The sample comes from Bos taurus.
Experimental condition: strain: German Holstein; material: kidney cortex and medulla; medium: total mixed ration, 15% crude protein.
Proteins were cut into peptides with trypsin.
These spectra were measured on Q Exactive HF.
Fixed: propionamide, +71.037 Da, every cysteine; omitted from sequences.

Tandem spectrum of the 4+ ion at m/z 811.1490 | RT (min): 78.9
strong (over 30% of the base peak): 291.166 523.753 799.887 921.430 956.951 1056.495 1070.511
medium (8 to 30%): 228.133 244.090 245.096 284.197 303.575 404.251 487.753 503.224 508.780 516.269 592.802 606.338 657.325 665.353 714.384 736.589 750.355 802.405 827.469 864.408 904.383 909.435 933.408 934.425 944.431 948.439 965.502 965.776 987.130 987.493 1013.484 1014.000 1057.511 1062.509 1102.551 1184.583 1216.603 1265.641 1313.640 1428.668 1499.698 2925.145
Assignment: LGIPM(ox)SVLM(ox)GANIANEVADEKFCETTIGSK (99%)
Modifications: oxidation on M5 and oxidation on M9
Calculated mass: 3240.5716 Da
Precursor error: -1.5 ppm
Explained intensity: 67%
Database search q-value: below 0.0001
Protein match: Glycerol-3-phosphate dehydrogenase [NAD(+)], cytoplasmic (GPD1, Q5EA88)
Protein positions: 140-169
Species: Bos taurus
Order not shown by the fragments: L1-I3, P4-V7, M9-A11, C23-E24, G28-K30
Marked peaks:
291.166 → y3 +GSK
404.251 → y4 +I
606.338 → y6 +TT
909.435 → y8 +CE
1056.495 → y9 +F
1184.583 → y10 +K
592.802 → y10++
1313.640 → y11 +E
657.325 → y11++
1428.668 → y12 +D
1499.698 → y13 +A
750.355 → y13++
799.887 → y14++ +V
864.408 → y15++ +E
921.430 → y16++ +N
956.951 → y17++ +A
1013.484 → y18++ +I
1070.511 → y19++ +N
284.197 → b3 +LGI
714.384 → b7
827.469 → b8 +L
1102.551 → b11 +M(ox)GA
1216.603 → b12 +N
948.439 → y17-NH3++
228.133 → int NI
245.096 → int PM(ox)